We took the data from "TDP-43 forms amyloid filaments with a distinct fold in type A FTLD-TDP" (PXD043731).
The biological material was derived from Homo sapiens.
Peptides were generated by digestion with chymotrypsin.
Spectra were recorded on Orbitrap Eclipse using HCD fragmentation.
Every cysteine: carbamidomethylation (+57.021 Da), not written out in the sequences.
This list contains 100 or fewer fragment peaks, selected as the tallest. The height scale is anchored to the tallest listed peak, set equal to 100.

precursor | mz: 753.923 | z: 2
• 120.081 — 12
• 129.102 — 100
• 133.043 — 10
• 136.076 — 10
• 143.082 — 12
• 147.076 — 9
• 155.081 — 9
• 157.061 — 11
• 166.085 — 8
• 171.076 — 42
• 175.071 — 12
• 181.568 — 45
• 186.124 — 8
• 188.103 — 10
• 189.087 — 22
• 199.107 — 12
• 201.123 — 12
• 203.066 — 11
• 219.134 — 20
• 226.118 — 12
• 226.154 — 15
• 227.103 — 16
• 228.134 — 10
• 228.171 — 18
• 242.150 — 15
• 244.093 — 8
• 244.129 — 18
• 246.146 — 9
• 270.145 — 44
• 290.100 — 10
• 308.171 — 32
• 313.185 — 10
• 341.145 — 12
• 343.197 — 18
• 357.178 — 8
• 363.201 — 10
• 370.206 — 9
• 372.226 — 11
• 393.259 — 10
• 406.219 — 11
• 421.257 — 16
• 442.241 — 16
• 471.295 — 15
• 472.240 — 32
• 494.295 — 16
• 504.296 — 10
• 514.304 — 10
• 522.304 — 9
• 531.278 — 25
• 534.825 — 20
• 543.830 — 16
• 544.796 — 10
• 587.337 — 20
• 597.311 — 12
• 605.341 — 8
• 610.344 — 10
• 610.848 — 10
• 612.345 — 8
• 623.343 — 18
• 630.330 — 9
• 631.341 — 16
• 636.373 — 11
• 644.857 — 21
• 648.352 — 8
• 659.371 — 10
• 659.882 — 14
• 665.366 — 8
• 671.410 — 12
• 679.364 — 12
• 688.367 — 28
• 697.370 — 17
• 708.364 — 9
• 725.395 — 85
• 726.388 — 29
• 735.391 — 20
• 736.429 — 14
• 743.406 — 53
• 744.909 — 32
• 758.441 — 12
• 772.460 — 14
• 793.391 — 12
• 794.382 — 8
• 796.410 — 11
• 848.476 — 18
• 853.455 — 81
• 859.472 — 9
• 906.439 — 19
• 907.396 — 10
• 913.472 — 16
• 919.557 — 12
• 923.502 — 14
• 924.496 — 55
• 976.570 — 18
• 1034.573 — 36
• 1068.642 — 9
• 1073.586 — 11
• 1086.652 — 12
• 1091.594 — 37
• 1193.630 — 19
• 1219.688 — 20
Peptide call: STVKDKLSKVSDSL (99%)
Mods: none
Formula: C64H115N17O24
Calculated mass: 1505.8301 Da
Bond coverage: 12 of 13
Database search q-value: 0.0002
Observed mass: 1505.831 Da
Order not shown by the fragments: S1-T2
Annotation: 219.134 y2 | 648.352 y6 | 735.391 y7 | 848.476 y8 | 976.570 y9 | 1091.594 y10 | 1219.688 y11 | 610.344 y11^2 | 659.882 y12^2 | 189.087 b2 | 531.278 b5 | 659.371 b6 | 772.460 b7 | 494.295 b9^2 | 1086.652 b10 | 543.830 b10^2 | 587.337 b11^2 | 644.857 b12^2 | 688.367 b13^2 | 201.123 y2-18 | 631.341 y6-17 | 1073.586 y10-18 | 171.076 b2-18 | 270.145 b3-18 | 1068.642 b10-18 | 534.825 b10-18^2 | 679.364 b13-18^2 | 744.909 prec-18^2 | 290.100 int. SDS | 343.197 int. VKD | 372.226 int. KDK | 471.295 int. VKDK | 610.848 y11^2 13C